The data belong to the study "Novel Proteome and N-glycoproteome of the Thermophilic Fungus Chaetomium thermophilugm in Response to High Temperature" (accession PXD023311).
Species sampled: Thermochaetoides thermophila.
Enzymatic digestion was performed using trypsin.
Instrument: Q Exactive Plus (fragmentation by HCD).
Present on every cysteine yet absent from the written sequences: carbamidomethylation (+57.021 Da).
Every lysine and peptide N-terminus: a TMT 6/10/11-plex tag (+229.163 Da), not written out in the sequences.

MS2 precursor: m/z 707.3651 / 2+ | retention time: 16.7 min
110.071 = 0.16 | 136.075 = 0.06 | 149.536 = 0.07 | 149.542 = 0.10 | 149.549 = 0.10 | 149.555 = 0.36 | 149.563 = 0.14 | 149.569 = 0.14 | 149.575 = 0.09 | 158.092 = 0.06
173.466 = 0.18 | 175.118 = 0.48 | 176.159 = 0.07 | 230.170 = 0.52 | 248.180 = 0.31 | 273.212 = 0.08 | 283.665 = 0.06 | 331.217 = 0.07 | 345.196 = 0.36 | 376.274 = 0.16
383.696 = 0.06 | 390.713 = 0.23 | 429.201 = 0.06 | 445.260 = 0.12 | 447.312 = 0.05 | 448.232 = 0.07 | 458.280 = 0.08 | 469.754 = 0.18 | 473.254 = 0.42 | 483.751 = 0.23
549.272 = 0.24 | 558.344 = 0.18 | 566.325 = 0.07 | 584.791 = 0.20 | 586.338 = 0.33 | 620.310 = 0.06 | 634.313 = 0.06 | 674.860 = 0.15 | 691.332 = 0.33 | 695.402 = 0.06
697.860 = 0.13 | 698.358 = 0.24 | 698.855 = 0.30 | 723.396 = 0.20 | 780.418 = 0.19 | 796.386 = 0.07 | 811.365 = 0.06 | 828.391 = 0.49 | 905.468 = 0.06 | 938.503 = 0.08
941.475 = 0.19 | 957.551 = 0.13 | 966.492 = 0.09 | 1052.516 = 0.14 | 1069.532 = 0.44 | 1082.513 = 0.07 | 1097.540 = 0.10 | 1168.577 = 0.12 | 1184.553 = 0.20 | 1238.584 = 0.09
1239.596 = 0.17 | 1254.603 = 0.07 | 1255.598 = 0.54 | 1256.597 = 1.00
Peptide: DQIHGWMAAR [0.99]
Modifications: only the fixed ones | Error: -2.1 ppm | Share of listed intensity explained: 57% | Bonds covered: 9 of 9 | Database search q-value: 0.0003 | Organism: Chaetomium thermophilum | Measured neutral mass: 1412.716 Da
Ion assignments: 110.071 Imm-H, 158.092 y1-NH3, 175.118 y1, 230.170 cleaved tag, 345.196 b1, 390.713 b5²⁺, 445.260 a2, 448.232 y4, 473.254 b2, 483.751 b6²⁺, 549.272 b7²⁺, 558.344 a3, 584.791 b8²⁺, 586.338 b3, 620.310 b9²⁺, 634.313 y5, 691.332 y6, 695.402 a4, 698.358 precursor-H2O²⁺, 698.855 precursor-NH3²⁺, 723.396 b4, 780.418 b5, 811.365 y7-NH3, 828.391 y7, 938.503 a6, 941.475 y8, 966.492 b6, 1052.516 y9-NH3, 1069.532 y9, 1097.540 b7, 1168.577 b8